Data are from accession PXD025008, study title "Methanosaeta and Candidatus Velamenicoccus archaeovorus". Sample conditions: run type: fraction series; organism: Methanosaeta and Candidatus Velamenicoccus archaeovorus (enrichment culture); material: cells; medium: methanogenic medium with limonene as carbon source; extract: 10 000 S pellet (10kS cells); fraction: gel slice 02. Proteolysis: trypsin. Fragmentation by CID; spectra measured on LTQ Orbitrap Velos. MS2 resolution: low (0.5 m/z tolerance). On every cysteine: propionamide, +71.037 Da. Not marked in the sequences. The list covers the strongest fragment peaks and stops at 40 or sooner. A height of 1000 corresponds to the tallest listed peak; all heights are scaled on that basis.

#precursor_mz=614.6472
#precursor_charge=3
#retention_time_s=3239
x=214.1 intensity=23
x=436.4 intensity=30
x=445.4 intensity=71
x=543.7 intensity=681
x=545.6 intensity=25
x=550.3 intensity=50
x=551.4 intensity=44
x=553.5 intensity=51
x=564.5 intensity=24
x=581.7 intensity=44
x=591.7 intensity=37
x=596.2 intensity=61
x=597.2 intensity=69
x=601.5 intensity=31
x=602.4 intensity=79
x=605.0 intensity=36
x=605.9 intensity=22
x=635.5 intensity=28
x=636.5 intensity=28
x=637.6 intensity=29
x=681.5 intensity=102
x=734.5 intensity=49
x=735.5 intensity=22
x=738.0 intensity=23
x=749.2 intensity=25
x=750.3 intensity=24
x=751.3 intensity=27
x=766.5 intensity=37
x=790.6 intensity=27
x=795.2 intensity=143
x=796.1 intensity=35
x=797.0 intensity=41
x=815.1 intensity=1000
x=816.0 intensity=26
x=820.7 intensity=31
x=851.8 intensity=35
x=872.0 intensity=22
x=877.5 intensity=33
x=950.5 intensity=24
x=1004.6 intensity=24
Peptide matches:
1. VNPGISFSHFDLANPAR - firm
Modified residues: none
Chemical formula: C83H124N24O24
Calculated monoisotopic mass: 1840.9220 Da
Bonds covered: 7 of 16
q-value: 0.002
Measured neutral mass: 1840.920 Da
Labelled peaks:
214.1	b2
543.7	b10++ or y15+++
550.3	b6-H2O
564.5	y10++
601.5	b11++
681.5	y12++
738.0	y13++
766.5	y14++
815.1	y15++
872.0	y16++